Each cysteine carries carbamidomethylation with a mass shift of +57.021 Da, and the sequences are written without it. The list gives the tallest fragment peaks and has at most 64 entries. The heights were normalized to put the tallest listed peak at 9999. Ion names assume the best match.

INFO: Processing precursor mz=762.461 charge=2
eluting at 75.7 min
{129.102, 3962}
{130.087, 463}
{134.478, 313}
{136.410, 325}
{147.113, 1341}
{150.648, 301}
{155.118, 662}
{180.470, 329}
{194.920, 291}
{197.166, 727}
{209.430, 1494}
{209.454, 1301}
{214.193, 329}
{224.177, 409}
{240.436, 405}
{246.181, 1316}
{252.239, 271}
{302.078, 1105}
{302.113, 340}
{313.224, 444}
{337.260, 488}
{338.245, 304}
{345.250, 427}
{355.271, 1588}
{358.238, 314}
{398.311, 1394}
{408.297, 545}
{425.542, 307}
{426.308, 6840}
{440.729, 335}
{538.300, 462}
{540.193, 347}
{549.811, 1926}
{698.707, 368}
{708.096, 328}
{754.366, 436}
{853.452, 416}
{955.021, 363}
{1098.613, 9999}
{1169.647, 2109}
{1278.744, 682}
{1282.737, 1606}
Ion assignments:
  129.10 y1-H2O
  130.09 y1-NH3
  147.11 y1
  214.19 a2
  224.18 b2-H2O
  246.18 y2
  337.26 b3-H2O
  338.25 b3-NH3
  345.25 y3
  355.27 b3
  398.31 a4
  408.30 b4-H2O
  426.31 b4
  538.30 int(PGAQAI)
  549.81 y11^2+
  1098.61 y11
  1169.65 y12
  1278.74 b13
  1282.74 y13
Interpretation: KLLAPGAQAITDVVK
Probability correct: 90%
Chemical formula: C69H122N18O20
Calculated monoisotopic mass: 1522.9083 Da
Matched intensity: 76%
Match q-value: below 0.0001
From protein: Fructose-1,6-bisphosphate aldolase, class II (BSQ49_08535, A0A3Q8CKL4)
Residues: 261-275
Organism: Liquorilactobacillus hordei
Precursor neutral mass: 1522.907 Da
Stretches of unproven order: K1-L2, P5-D12

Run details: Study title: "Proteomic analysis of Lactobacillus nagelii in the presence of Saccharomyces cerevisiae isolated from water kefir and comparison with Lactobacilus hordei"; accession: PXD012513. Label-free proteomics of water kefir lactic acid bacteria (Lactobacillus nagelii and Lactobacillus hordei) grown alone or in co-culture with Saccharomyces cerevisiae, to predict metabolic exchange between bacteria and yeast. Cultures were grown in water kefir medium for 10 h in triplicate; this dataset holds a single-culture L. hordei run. Sample details: organism: Liquorilactobacillus hordei; strain: TMW 1.1822; material: whole culture cells; treatment: none (single culture); time: 10 hour; medium: water kefir medium. Protein digestion was performed with trypsin. The measurements used Q Exactive HF as the mass spectrometer and HCD for fragmentation.